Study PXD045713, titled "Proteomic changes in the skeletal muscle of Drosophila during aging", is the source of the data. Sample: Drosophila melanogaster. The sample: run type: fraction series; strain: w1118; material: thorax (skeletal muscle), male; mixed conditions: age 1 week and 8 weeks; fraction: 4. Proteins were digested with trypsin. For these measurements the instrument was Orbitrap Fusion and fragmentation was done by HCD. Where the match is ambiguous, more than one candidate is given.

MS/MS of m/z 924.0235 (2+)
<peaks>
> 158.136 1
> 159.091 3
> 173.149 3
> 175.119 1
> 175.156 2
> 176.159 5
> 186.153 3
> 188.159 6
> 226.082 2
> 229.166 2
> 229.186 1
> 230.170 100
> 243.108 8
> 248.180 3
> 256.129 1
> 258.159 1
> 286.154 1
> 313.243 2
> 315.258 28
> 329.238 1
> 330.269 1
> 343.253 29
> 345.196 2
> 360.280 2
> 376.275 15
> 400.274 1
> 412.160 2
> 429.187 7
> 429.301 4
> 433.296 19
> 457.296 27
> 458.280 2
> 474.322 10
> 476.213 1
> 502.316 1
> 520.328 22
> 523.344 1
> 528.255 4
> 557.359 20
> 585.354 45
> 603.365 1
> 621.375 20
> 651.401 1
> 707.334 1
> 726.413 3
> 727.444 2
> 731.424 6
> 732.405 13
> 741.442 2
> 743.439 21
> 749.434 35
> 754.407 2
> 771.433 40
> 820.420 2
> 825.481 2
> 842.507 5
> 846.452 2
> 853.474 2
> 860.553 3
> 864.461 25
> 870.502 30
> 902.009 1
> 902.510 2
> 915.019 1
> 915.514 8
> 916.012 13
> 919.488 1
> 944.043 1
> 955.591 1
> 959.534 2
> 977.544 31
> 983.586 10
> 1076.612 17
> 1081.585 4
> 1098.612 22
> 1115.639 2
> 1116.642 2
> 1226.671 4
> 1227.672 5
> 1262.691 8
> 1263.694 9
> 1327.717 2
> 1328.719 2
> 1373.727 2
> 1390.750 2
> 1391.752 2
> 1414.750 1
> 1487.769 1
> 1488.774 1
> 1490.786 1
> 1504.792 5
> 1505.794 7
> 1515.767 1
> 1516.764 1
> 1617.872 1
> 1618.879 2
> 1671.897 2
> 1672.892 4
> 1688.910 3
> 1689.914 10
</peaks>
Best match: (tmt)-INQWVLDQTSGK(tmt) (confidence 0.99)
Modifications: a TMT 6/10/11-plex tag on the N-terminus and a TMT 6/10/11-plex tag on K12; Theoretical neutral mass: 1846.0354 Da; Error: -1.6 ppm; Share of listed intensity explained: 87%; Backbone bonds with an ion: 11 of 11; Protein match: Serine protease inhibitor 42Dd (Spn42Dd, Q7YTY6); Protein's organism: Drosophila melanogaster; Observed mass: 1846.032 Da; Residues the ladder does not order: none
Identified fragments: {"W immonium": 159.091, "intact tag": 230.170, "int. NQ": 243.108, "int. WV-CO": 258.159, "int. WV": 286.154, "a1": 315.258, "b1": 343.253, "y1": 376.275, "int. NQW": 429.187, "a2": 429.301, "y2": 433.296, "b2": 457.296, "y3-H2O": 502.316, "y3": 520.328, "int. NQWV": 528.255, "a3": 557.359, "b3": 585.354, "y4-H2O": 603.365, "y4": 621.375, "y5-H2O": 731.424, "y5-NH3": 732.405, "a4": 743.439, "y5": 749.434, "b4-NH3": 754.407, "b4": 771.433, "a5": 842.507, "y6-H2O": 846.452, "b5-NH3": 853.474, "y6": 864.461, "b5": 870.502, "prec-H2O^2": 915.019, "prec-NH3^2": 915.514, "prec-NH3^2 13C": 916.012, "a6": 955.591, "y7-H2O": 959.534, "y7": 977.544, "b6": 983.586, "y8": 1076.612, "b7-NH3": 1081.585, "b7": 1098.612, "b8": 1226.671, "b8 13C": 1227.672, "y9": 1262.691, "y9 13C": 1263.694, "b9": 1327.717, "b9 13C": 1328.719, "y10-NH3": 1373.727, "y10": 1390.750, "y10 13C": 1391.752, "b10": 1414.750, "y11-NH3": 1487.769, "y11-NH3 13C": 1488.774, "y11": 1504.792, "y11 13C": 1505.794}